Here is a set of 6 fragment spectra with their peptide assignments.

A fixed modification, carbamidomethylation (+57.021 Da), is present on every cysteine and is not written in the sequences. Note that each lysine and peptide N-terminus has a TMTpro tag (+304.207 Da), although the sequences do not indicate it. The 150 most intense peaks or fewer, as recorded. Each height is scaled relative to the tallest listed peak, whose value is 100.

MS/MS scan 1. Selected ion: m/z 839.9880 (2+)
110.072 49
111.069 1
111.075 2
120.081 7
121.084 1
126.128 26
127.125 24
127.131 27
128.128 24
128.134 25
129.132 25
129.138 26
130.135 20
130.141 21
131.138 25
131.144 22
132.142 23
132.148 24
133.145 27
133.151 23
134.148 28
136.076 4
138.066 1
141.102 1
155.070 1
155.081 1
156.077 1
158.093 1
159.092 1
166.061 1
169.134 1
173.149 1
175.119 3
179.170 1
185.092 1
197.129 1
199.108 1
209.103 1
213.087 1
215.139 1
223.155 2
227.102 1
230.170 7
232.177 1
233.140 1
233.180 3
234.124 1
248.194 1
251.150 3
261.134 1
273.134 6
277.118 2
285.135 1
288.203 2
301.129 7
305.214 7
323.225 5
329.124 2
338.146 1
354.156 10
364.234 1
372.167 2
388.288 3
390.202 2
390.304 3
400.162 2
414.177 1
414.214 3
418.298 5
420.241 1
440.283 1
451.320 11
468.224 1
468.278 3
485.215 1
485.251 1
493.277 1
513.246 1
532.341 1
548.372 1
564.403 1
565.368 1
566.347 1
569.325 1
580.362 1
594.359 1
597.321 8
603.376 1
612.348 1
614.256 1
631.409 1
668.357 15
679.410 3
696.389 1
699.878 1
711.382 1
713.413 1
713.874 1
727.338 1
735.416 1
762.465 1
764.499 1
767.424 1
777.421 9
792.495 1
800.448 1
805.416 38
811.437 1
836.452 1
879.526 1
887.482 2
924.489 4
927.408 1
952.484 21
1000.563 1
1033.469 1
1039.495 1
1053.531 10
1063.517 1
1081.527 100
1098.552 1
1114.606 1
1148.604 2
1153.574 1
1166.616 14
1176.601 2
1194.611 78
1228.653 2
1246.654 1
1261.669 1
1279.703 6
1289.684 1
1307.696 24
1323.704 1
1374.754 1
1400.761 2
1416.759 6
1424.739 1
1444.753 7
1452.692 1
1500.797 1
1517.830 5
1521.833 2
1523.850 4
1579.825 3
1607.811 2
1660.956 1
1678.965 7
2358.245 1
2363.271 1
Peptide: LFNLSSFDK
Posterior probability: 90%
Elemental formula: C66[13C]14H125N13[15N]4O21
Cleavages seen: 8 of 8
Explained peaks:
120.081: imm. F
121.084: imm. F isotope
126.128: reporter
127.125: reporter
127.131: reporter
128.128: reporter
128.134: reporter
129.132: reporter
129.138: reporter
130.135: reporter
130.141: reporter
131.138: reporter
131.144: reporter
132.142: reporter
132.148: reporter
133.145: reporter
133.151: reporter
134.148: reporter
305.214: tag ion
390.304: a(1)
418.298: b(1)
451.320: y(1)
565.368: b(2)
566.347: y(2)
679.410: b(3)
696.389: y(3)-NH3
713.413: y(3)
764.499: a(4)
792.495: b(4)
800.448: y(4)
879.526: b(5)
887.482: y(5)
1000.563: y(6)
1114.606: y(7)
1228.653: b(8)
1261.669: y(8)
1678.965: precursor

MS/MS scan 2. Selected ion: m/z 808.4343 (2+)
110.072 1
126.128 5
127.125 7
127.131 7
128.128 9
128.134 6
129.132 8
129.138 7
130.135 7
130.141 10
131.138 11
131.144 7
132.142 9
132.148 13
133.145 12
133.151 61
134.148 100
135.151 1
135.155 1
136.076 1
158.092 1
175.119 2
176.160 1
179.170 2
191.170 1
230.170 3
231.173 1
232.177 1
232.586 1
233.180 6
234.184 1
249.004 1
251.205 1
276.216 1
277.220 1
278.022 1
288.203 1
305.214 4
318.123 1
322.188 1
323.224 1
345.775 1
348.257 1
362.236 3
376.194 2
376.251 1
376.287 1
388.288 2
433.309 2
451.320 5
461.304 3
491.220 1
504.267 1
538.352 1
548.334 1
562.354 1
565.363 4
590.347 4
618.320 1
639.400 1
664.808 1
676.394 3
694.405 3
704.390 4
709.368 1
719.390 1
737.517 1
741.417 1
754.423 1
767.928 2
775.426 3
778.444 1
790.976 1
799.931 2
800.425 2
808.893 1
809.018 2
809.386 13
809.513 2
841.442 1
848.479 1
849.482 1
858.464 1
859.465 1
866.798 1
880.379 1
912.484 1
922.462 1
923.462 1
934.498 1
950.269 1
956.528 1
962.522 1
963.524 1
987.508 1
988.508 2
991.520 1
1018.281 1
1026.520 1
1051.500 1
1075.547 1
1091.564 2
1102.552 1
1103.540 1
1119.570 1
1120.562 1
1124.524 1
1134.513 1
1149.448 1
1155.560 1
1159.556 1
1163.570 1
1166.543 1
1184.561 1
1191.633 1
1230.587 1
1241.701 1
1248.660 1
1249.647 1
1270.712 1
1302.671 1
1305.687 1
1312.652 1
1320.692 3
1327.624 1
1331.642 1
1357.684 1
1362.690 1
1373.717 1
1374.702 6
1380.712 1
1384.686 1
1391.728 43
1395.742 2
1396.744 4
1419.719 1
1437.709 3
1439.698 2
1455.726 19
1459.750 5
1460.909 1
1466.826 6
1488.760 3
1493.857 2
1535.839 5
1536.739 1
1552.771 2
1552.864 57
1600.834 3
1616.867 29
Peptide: GVENAM(ox)ENK
Posterior probability: 90%
Elemental formula: C55[13C]14H116N14[15N]4O23S
Cleavages seen: 8 of 8
Explained peaks:
126.128: reporter
127.125: reporter
127.131: reporter
128.128: reporter
128.134: reporter
129.132: reporter
129.138: reporter
130.135: reporter
130.141: reporter
131.138: reporter
131.144: reporter
132.142: reporter
132.148: reporter
133.145: reporter
133.151: reporter
134.148: reporter
135.151: reporter
135.155: reporter
305.214: tag ion
362.236: b(1)
433.309: a(2)
451.320: y(1)
461.304: b(2)
548.334: y(2)-NH3
562.354: a(3)
565.363: y(2)
590.347: b(3)
676.394: y(3)-H2O
694.405: y(3)
704.390: b(4)
775.426: b(5)
841.442: y(4)
848.479: y(5)-CH4SO
858.464: b(6)-CH4SO
912.484: y(5)
922.462: b(6)
962.522: y(6)-CH4SO
987.508: b(7)-CH4SO
1026.520: y(6)
1051.500: b(7)
1091.564: y(7)-CH4SO
1155.560: y(7)

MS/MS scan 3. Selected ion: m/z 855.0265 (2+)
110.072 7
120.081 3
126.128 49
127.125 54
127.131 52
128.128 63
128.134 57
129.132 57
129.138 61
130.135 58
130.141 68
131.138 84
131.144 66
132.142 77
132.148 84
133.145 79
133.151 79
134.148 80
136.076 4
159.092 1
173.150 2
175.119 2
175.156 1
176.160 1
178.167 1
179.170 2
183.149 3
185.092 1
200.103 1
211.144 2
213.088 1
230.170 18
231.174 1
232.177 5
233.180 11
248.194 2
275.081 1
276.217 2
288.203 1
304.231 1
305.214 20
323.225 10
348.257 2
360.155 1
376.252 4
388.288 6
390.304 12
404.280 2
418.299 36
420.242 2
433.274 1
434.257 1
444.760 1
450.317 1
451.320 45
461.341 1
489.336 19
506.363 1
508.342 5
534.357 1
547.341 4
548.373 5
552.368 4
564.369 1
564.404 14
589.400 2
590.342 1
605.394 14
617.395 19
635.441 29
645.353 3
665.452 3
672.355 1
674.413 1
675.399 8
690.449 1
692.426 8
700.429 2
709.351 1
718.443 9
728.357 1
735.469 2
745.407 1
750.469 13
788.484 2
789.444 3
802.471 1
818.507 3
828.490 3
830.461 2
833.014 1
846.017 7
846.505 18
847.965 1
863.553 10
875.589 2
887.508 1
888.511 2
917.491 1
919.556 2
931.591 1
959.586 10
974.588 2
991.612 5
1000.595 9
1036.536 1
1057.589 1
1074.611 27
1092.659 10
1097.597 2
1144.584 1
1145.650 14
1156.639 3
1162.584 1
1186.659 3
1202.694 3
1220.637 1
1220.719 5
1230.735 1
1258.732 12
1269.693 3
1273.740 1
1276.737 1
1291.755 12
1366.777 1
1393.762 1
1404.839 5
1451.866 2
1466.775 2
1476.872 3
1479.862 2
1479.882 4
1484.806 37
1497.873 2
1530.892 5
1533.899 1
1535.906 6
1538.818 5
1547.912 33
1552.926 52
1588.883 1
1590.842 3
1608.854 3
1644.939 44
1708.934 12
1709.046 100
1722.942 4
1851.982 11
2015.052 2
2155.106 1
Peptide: LAQTQLDALK
Posterior probability: 99%
Elemental formula: C64[13C]14H135N15[15N]4O22
Cleavages seen: 9 of 9
Explained peaks:
126.128: reporter
127.125: reporter
127.131: reporter
128.128: reporter
128.134: reporter
129.132: reporter
129.138: reporter
130.135: reporter
130.141: reporter
131.138: reporter
131.144: reporter
132.142: reporter
132.148: reporter
133.145: reporter
133.151: reporter
134.148: reporter
305.214: tag ion
390.304: a(1)
418.299: b(1)
451.320: y(1)
461.341: a(2)
489.336: b(2)
564.404: y(2)
589.400: a(3)
617.395: b(3)
635.441: y(3)
690.449: a(4)
700.429: b(4)-H2O
718.443: b(4)
750.469: y(4)
818.507: a(5)
828.490: b(5)-H2O
846.017: precursor-H2O++
846.505: b(5)
863.553: y(5)
931.591: a(6)
959.586: b(6)
974.588: y(6)-NH3
991.612: y(6)
1057.589: b(7)-NH3
1074.611: b(7)
1092.659: y(7)
1145.650: b(8)
1220.719: y(8)
1230.735: a(9)
1258.732: b(9)
1273.740: y(9)-H2O
1291.755: y(9)
1709.046: precursor

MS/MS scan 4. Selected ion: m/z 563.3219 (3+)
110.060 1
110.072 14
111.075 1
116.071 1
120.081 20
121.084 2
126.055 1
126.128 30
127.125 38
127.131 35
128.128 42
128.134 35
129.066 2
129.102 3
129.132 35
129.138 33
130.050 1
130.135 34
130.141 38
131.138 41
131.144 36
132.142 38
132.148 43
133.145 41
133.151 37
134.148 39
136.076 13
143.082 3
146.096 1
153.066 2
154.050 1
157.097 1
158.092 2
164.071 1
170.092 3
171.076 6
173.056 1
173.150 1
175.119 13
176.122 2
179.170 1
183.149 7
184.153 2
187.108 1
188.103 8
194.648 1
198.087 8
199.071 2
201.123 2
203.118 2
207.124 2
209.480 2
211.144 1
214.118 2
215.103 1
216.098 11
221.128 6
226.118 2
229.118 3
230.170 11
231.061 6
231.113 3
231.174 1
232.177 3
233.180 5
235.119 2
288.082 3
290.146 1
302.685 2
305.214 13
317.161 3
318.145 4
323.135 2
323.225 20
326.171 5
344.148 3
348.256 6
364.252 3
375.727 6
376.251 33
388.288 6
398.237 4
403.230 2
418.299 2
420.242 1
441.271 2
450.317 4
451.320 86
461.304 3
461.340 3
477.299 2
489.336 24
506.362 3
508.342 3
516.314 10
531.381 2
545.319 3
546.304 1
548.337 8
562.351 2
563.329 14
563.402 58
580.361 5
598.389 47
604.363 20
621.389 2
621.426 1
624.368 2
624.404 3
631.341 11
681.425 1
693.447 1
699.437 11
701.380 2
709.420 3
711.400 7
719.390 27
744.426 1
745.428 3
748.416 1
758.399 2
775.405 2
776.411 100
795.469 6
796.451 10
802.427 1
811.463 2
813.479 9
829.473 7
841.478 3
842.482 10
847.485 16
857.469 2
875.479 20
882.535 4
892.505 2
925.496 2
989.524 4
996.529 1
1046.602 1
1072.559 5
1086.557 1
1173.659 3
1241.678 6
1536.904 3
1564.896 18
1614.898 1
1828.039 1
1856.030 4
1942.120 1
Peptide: AIDDGVNTFK
Posterior probability: 99%
Elemental formula: C63[13C]14H124N14[15N]4O23
Cleavages seen: 9 of 9
Explained peaks:
120.081: imm. F
121.084: imm. F isotope
126.128: reporter
127.125: reporter
127.131: reporter
128.128: reporter
128.134: reporter
129.102: internal-GV-CO
129.132: reporter
129.138: reporter
130.135: reporter
130.141: reporter
131.138: reporter
131.144: reporter
132.142: reporter
132.148: reporter
133.145: reporter
133.151: reporter
134.148: reporter
157.097: internal-GV
173.056: internal-DG
188.103: internal-NT-CO
198.087: internal-NT-H2O
201.123: internal-ID-CO
214.118: internal-VN
216.098: internal-NT
229.118: internal-ID
231.061: internal-DD
288.082: internal-DDG
305.214: tag ion
344.148: internal-IDD
348.256: a(1)
376.251: b(1)
398.237: y(4)-H2O++
451.320: y(1)
461.340: a(2)
489.336: b(2)
598.389: y(2)
604.363: b(3)
681.425: y(3)-H2O
699.437: y(3)
701.380: b(4)-H2O
719.390: b(4)
748.416: a(5)
758.399: b(5)-H2O
776.411: b(5)
795.469: y(4)-H2O
796.451: y(4)-NH3
813.479: y(4)
847.485: a(6)
857.469: b(6)-H2O
875.479: b(6)
989.524: b(7)
1072.559: b(8)-H2O

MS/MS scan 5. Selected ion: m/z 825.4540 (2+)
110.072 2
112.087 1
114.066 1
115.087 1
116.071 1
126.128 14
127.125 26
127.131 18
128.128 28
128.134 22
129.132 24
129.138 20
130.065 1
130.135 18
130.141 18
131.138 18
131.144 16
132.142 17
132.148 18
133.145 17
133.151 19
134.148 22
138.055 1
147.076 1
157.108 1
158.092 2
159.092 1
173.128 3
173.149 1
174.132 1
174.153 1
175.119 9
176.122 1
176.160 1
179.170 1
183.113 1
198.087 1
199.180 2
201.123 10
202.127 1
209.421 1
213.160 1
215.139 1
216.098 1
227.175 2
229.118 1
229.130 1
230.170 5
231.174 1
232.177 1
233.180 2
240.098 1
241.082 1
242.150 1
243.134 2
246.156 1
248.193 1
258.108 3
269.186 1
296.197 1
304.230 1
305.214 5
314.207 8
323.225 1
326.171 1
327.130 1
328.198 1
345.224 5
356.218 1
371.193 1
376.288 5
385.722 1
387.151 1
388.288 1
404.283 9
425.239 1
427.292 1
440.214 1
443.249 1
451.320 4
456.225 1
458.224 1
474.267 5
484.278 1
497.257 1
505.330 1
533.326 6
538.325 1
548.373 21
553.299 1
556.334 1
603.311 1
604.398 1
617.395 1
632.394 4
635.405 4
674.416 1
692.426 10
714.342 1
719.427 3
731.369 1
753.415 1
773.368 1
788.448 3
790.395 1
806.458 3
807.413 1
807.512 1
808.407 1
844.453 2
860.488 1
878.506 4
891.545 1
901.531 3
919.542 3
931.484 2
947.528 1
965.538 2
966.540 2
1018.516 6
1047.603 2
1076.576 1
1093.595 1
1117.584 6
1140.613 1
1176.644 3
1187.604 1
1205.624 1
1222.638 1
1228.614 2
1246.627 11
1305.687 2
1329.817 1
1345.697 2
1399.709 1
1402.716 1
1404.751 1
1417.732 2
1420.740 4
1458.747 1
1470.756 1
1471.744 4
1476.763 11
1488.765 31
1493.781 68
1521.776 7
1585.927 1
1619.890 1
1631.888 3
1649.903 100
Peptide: VEVSSLQEEVAR
Posterior probability: 99%
Elemental formula: C64[13C]7H121N17[15N]2O25
Cleavages seen: 11 of 11
Explained peaks:
112.087: imm. R-NH3
126.128: reporter
127.125: reporter
127.131: reporter
128.128: reporter
128.134: reporter
129.132: reporter
129.138: reporter
130.135: reporter
130.141: reporter
131.138: reporter
131.144: reporter
132.142: reporter
132.148: reporter
133.145: reporter
133.151: reporter
134.148: reporter
157.108: y(1)-H2O
158.092: y(1)-NH3
175.119: y(1)
176.122: y(1) isotope
229.130: y(2)-NH3
246.156: y(2)
305.214: tag ion
328.198: y(3)-NH3
345.224: y(3)
371.193: internal-LQE
376.288: a(1)
387.151: internal-QEE
404.283: b(1)
458.224: internal-SLQE
474.267: y(4)
505.330: a(2)
533.326: b(2)
603.311: y(5)
604.398: a(3)
632.394: b(3)
714.342: y(6)-NH3
719.427: b(4)
731.369: y(6)
788.448: b(5)-H2O
806.458: b(5)
844.453: y(7)
891.545: a(6)
901.531: b(6)-H2O
919.542: b(6)
931.484: y(8)
1018.516: y(9)
1047.603: b(7)
1117.584: y(10)
1176.644: b(8)
1228.614: y(11)-H2O
1246.627: y(11)
1305.687: b(9)
1404.751: b(10)
1649.903: precursor

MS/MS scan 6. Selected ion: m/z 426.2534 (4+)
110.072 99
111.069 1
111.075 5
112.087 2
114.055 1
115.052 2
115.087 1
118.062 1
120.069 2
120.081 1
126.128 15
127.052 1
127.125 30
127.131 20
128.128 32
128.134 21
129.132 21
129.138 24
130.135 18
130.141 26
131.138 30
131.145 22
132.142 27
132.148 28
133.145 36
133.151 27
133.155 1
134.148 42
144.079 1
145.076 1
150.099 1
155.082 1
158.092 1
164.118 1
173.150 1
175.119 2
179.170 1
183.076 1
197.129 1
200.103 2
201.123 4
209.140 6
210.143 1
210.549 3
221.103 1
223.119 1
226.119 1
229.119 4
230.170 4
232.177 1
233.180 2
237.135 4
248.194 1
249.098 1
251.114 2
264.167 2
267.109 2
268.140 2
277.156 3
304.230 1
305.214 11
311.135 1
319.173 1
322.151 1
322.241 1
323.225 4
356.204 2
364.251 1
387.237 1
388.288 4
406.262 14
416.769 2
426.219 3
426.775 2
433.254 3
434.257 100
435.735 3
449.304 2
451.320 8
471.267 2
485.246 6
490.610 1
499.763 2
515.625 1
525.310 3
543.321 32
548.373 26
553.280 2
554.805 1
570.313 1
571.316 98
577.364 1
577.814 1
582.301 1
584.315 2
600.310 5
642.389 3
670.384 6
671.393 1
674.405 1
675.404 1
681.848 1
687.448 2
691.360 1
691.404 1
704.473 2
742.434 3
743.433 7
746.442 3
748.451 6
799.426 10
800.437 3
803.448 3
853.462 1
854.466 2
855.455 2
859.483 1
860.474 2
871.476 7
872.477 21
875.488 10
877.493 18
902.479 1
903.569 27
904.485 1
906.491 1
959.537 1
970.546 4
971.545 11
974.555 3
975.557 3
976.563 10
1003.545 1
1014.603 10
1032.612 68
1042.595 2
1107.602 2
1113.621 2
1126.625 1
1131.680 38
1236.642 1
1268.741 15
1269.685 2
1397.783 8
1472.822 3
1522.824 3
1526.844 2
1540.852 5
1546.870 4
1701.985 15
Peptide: EHVEAQRPK
Posterior probability: 99%
Elemental formula: C62[13C]14H126N18[15N]4O21
Cleavages seen: 8 of 8
Explained peaks:
110.072: imm. H
111.075: imm. H isotope
112.087: imm. R-NH3
126.128: reporter
127.125: reporter
127.131: reporter
128.128: reporter
128.134: reporter
129.132: reporter
129.138: reporter
130.135: reporter
130.141: reporter
131.138: reporter
131.145: reporter
132.142: reporter
132.148: reporter
133.145: reporter
133.151: reporter
133.155: reporter
134.148: reporter
200.103: internal-AQ
201.123: internal-VE-CO
209.140: internal-HV-CO
210.143: internal-HV-CO isotope
229.119: internal-VE
237.135: internal-HV
277.156: b(2)-H2O++
305.214: tag ion
356.204: internal-AQR
406.262: a(1)
416.769: y(4)++
434.257: b(1)
435.735: b(5)++
451.320: y(1)
485.246: internal-EAQR
499.763: b(6)++
543.321: a(2)
548.373: y(2)
571.316: b(2)
577.814: b(7)++
642.389: a(3)
670.384: b(3)
671.393: b(3) isotope
687.448: y(3)-NH3
704.473: y(3)
799.426: b(4)
800.437: b(4) isotope
903.569: y(5)
1014.603: y(6)-H2O
1032.612: y(6)
1131.680: y(7)
1268.741: y(8)
1701.985: precursor

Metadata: Source organism: Python bivittatus. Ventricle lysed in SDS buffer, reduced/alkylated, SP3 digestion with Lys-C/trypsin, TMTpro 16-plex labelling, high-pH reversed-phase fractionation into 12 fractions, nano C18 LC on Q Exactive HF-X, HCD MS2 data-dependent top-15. enzyme=trypsin. The mass spectrometer was Q Exactive HF-X. Charge deconvolution was applied to those fragments whose charge was readable.